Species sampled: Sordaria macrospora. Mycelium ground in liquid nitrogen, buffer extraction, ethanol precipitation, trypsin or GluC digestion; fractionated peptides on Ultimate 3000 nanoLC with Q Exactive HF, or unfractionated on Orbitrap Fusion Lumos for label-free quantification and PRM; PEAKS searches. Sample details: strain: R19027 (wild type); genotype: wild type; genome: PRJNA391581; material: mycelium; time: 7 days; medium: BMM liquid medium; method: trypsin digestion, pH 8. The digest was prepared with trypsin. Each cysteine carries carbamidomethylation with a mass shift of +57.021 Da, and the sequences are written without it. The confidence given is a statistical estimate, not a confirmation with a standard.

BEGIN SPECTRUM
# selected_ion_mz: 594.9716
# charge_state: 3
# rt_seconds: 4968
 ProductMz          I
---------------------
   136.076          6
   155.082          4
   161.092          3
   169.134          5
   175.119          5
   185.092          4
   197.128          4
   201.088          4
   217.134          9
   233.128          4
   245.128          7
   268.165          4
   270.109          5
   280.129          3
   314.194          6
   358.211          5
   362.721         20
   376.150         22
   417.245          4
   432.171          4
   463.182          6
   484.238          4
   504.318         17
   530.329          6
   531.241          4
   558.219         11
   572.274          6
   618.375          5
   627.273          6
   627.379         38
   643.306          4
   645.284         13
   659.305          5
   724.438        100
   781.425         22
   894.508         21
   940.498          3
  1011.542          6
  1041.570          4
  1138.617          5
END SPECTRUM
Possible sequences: {"(+42.01)-ASPYDPVATDPPLLER": "99%"}
Calculated monoisotopic mass: 1781.8836 Da
Intensity explained: 65%
Bond coverage: 8 of 15
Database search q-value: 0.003
Protein match: Tyrosine specific protein phosphatases domain-containing protein (SMACR_01950, A0A8S8ZKK4)
Location: 2-17
Neutral mass: 1781.893 Da
Order not shown by the fragments: A1-S2, P3-V7, T9-D10, L14-E15
Peak labels:
y1 175.119
y3 417.245
y4 530.329
y5 627.379
y5++ 314.194
y6 724.438
y6++ 362.721
y8 940.498
y9 1011.542
b2 201.088
b3-H2O 280.129
b5-H2O 558.219
internal PV-CO 169.134
internal SP 185.092
internal PV 197.128
internal PVA 268.165
internal PYD 376.150
internal SPYD 463.182
internal PVATD 484.238
internal PYDPV 572.274
internal PYDPVA 643.306
imm(Y) 136.076